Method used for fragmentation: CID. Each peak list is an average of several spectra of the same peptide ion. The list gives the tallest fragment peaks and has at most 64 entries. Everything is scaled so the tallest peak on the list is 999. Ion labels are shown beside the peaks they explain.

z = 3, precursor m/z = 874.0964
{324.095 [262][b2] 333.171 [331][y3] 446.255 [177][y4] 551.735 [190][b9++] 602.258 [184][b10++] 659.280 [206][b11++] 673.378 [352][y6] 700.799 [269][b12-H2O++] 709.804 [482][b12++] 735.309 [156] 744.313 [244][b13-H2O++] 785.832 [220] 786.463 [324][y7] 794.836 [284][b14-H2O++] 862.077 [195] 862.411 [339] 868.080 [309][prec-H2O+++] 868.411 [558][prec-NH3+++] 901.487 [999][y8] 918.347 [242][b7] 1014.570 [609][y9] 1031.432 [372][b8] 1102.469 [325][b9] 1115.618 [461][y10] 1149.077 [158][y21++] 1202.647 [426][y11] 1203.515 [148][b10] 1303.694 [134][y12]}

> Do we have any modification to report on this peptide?
Yes, it is modified: carbamidomethylation on C2 and carbamidomethylation on C6.

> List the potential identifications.
YC[Carbamidomethyl]PSHC[Carbamidomethyl]ILATNTSTIDLNLIGEK, 0.99

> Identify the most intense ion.
The signal at m/z 901.487 corresponds to y8, namely the last 8 residues (DLNLIGEK), charge 1+.

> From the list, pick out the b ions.
b2, b7, b8, b9, b10, b11 and b12.

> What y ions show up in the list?
y3, y4, y6, y7, y8, y9, y10, y11, y12 and y21.